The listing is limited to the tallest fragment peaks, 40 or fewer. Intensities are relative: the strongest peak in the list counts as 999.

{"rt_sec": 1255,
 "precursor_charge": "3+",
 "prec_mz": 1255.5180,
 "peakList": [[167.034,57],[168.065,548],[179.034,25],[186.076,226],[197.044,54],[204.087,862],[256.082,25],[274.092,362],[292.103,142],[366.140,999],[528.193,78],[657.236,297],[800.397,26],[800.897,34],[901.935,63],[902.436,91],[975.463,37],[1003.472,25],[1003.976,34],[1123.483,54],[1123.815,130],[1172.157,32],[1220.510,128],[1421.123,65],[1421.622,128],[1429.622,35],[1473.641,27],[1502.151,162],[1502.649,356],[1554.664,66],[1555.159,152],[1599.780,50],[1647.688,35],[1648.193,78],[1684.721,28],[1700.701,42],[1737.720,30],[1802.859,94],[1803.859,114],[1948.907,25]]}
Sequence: unknown
Observed mass: 3763.532 Da

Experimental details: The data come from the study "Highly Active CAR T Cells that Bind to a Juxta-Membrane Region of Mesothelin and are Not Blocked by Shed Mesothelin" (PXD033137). The sample was prepared from Homo sapiens. The protein sample was treated with trypsin for digestion. Tandem mass spectra were obtained on Orbitrap Fusion.